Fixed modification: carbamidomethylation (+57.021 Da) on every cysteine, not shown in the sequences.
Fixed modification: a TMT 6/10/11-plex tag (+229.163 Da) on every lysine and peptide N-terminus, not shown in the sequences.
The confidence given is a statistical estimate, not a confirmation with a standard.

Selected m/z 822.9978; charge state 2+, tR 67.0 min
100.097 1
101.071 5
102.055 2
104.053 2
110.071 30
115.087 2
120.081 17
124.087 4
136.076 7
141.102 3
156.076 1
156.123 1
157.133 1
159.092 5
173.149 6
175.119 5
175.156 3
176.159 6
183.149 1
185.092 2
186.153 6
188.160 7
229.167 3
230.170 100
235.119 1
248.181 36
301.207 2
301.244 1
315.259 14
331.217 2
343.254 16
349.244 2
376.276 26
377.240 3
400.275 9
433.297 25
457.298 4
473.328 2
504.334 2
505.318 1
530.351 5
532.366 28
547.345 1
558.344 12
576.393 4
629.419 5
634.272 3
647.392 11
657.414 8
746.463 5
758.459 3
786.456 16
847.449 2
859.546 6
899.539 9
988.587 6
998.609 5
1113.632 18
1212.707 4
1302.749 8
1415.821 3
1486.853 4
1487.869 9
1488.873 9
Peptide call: LGGTVELVDVGK
How sure: 0.99
Mods: only the fixed ones
Chemical formula: C68[13C]8H131N15[15N]2O22
Calculated mass: 1643.9864 Da
Error: -3.2 ppm
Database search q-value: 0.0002
Taxon: Oreochromis niloticus
Measured neutral mass: 1643.981 Da
Residues the ladder does not order: none
Identified fragments:
100.097 1 n/a
101.071 5 n/a
102.055 2 imm E
104.053 2 n/a
110.071 30 n/a
115.087 2 n/a
120.081 17 n/a
124.087 4 n/a
136.076 7 n/a
141.102 3 n/a
156.076 1 n/a
156.123 1 n/a
157.133 1 n/a
159.092 5 n/a
173.149 6 n/a
175.119 5 n/a
175.156 3 n/a
176.159 6 n/a
183.149 1 n/a
185.092 2 n/a
186.153 6 n/a
188.160 7 n/a
229.167 3 n/a
230.170 100 intact tag
235.119 1 n/a
248.181 36 n/a
301.207 2 n/a
301.244 1 n/a
315.259 14 a1
331.217 2 n/a
343.254 16 b1
349.244 2 n/a
376.276 26 y1
377.240 3 n/a
400.275 9 b2
433.297 25 y2
457.298 4 b3
473.328 2 n/a
504.334 2 n/a
505.318 1 n/a
530.351 5 a4
532.366 28 y3
547.345 1 n/a
558.344 12 b4
576.393 4 n/a
629.419 5 a5
634.272 3 n/a
647.392 11 y4
657.414 8 b5
746.463 5 y5
758.459 3 a6
786.456 16 b6
847.449 2 n/a
859.546 6 y6
899.539 9 b7
988.587 6 y7
998.609 5 b8
1113.632 18 b9
1212.707 4 b10
1302.749 8 y11
1415.821 3 n/a
1486.853 4 n/a
1487.869 9 n/a
1488.873 9 n/a

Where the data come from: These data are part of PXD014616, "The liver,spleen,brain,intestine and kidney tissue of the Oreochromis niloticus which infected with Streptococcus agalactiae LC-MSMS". The sample analysed here came from Oreochromis niloticus niloticus. Proteins were cut into peptides with trypsin. Note that the data were acquired on Q Exactive with HCD fragmentation.